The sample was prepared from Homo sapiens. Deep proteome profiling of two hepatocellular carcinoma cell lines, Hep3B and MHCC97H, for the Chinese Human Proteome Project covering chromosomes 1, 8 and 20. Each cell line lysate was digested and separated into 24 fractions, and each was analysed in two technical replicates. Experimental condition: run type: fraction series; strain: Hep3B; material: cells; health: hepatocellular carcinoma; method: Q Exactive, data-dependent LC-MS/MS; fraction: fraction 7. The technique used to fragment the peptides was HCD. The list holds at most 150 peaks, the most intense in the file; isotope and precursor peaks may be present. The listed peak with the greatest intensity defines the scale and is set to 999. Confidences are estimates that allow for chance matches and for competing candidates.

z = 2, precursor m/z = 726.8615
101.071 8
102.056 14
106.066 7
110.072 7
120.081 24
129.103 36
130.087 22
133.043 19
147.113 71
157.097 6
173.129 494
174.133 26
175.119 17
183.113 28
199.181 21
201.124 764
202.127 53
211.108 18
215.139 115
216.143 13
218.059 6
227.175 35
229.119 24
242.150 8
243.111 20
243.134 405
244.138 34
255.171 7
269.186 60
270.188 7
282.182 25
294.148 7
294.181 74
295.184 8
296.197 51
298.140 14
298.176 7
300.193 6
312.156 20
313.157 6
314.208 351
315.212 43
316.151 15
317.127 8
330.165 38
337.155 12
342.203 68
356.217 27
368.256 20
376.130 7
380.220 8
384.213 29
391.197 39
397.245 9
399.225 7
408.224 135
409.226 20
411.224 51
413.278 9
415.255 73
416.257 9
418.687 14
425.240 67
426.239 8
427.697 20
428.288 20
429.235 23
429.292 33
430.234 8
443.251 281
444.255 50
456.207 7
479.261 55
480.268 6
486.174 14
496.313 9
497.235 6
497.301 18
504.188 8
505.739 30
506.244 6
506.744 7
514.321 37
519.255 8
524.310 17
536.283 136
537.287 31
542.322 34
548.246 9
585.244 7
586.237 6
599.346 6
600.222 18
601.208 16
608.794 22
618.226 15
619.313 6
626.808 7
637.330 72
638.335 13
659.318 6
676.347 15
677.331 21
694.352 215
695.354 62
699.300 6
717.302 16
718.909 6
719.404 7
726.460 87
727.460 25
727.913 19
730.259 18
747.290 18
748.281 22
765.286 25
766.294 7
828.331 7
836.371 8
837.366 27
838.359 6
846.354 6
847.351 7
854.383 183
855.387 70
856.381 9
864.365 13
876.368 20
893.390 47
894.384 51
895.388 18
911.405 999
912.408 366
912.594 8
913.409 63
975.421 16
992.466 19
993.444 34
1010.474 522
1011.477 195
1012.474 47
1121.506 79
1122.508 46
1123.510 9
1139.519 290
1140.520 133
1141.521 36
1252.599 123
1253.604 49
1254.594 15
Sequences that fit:
1. SLLEVGC[+57.0215]GTGANFK | 0.99
Molecular formula: C62H101N17O21S; Share of listed intensity explained: 88%; Neutral mass: 1451.708 Da; Order not shown by the fragments: S1-L2
Assigned peaks: 102.056 Imm-E, 120.081 Imm-F, 129.103 y1-H2O, 130.087 y1-NH3, 133.043 Imm-C(cam), 147.113 y1, 157.097 int(VG), 173.129 a2, 174.133 a2 13C, 183.113 b2-H2O, 199.181 int(LL-CO), 201.124 b2, 202.127 b2 13C, 211.108 int(EV-H2O), 215.139 int(LE-CO), 216.143 int(LE-CO) 13C, 218.059 int(GC[+57.0215]), 227.175 int(LL), 229.119 int(EV), 243.111 int(GAN), 243.134 int(LE), 244.138 int(LE) 13C, 294.181 y2, 295.184 y2 13C, 296.197 b3-H2O, 314.208 b3, 315.212 b3 13C, 317.127 int(VGC[+57.0215]), 342.203 int(LEV), 356.217 int(LLE), 376.130 int(GC[+57.0215]GT), 391.197 y3-NH3, 399.225 int(LEVG), 408.224 y3, 409.226 y3 13C, 415.255 a4, 416.257 a4 13C, 418.687 y8-H2O++, 425.240 b4-H2O, 426.239 b4-H2O 13C, 427.697 y8++, 443.251 b4, 444.255 b4 13C, 456.207 y9++, 479.261 y4, 480.268 y4 13C, 505.739 y10++, 506.244 y10++ 13C, 506.744 y10++ 13C2, 514.321 a5, 519.255 y5-NH3, 524.310 b5-H2O, 536.283 y5, 537.287 y5 13C, 542.322 b5, 599.346 b6, 626.808 y12++, 637.330 y6, 638.335 y6 13C, 676.347 y7-H2O, 677.331 y7-NH3, 694.352 y7, 695.354 y7 13C, 836.371 y8-H2O, 854.383 y8, 855.387 y8 13C, 893.390 y9-H2O, 894.384 y9-NH3, 895.388 y9-NH3 13C, 911.405 y9, 912.408 y9 13C, 913.409 y9 13C2, 992.466 y10-H2O, 993.444 y10-NH3, 1010.474 y10, 1011.477 y10 13C, 1012.474 y10 13C2, 1121.506 y11-H2O, 1122.508 y11-H2O 13C, 1123.510 y11-H2O 13C2, 1139.519 y11, 1140.520 y11 13C, 1141.521 y11 13C2, 1252.599 y12, 1253.604 y12 13C